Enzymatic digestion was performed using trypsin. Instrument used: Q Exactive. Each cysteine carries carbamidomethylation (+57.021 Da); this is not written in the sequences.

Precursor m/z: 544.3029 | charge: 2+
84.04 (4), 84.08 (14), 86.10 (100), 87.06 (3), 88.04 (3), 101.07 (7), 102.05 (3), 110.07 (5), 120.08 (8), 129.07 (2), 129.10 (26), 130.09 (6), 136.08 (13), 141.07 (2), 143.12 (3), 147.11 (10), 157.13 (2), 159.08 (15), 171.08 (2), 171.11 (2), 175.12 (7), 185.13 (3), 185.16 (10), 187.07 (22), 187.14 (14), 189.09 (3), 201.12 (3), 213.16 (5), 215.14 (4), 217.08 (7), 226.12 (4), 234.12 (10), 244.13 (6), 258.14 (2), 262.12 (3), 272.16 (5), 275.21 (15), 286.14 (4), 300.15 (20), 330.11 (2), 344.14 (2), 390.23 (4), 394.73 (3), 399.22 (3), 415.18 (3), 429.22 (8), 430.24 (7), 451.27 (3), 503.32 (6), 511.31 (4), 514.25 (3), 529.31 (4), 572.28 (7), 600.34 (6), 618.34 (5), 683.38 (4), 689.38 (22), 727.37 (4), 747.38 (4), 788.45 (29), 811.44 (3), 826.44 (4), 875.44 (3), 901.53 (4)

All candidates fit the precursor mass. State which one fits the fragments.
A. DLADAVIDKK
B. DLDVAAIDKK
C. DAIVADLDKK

DAIVADLDKK, labeled C. Matched b and y ions by option: 8 for A, 6 for B and 13 for C.

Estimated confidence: 0.99
Explained peaks: 84.08 K-NH3 immonium | 86.10 L/I immonium | 88.04 a(1) | 129.10 y(1)-H2O | 130.09 y(1)-NH3 | 143.12 int. VA-CO | 147.11 y(1) | 157.13 int. AI-CO | 159.08 a(2) | 171.11 int. VA | 185.13 int. AI | 185.16 int. IV-CO | 187.07 b(2) | 213.16 int. IV | 244.13 int. DK | 272.16 a(3) | 275.21 y(2) | 286.14 int. VAD | 300.15 b(3) | 344.14 int. DLD | 390.23 y(3) | 394.73 y(7)++ | 399.22 b(4) | 415.18 int. ADLD | 451.27 y(8)++ | 503.32 y(4) | 618.34 y(5) | 689.38 y(6) | 788.45 y(7) | 901.53 y(8)